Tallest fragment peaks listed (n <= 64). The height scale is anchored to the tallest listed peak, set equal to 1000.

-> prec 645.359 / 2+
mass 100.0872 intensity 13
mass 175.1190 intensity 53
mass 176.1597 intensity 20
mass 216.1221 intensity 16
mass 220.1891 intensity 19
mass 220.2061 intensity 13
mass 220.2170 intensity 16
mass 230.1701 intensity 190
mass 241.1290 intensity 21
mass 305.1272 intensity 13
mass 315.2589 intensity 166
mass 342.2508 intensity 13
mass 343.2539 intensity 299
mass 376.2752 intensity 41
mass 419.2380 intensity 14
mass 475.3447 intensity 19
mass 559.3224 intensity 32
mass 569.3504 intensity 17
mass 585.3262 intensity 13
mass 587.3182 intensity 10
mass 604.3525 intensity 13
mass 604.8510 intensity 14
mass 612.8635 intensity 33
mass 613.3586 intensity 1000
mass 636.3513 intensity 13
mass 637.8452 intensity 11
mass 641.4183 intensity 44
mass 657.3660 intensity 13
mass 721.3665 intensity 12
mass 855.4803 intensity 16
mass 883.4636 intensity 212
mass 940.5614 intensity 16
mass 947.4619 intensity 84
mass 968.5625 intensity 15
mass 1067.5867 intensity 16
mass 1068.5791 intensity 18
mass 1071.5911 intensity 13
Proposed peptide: (tmt)-IPENATIM(ox)R
Confidence: high, 99%
Other contenders: n/a
Modified residues: a TMT 6/10/11-plex tag on the N-terminus and oxidation on M8 | Molecular formula: C52[13C]4H97N14[15N]O17S | Calculated monoisotopic mass: 1288.7012 Da | Intensity explained: 83% | Cleavages seen: 5 of 8 | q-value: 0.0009 | Protein match: Periplasmic [NiFe] hydrogenase large subunit (DQK91_07035, A0A6P1ZIP9) | Taxon: Oceanidesulfovibrio marinus | Measured neutral mass: 1288.703 Da | Stretches of unproven order: P2-E3, N4-T6
Ions assigned:
175.1190 y(1)
230.1701 whole tag
305.1272 y(2)-NH3
315.2589 a(1)
343.2539 b(1)
569.3504 b(3)
613.3586 parent-CH4SO++
636.3513 parent-H2O++
657.3660 y(6)-CH4SO
721.3665 y(6)
855.4803 b(6)
883.4636 y(8)-CH4SO
940.5614 a(7)
947.4619 y(8)
968.5625 b(7)

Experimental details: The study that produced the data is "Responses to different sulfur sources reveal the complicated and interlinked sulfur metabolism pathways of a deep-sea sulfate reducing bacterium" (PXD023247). The analysed material came from Oceanidesulfovibrio marinus. The sample: run type: fraction series; strain: CS1; material: cells. Digestion: trypsin. Instrument = Q Exactive Plus; fragmentation = HCD.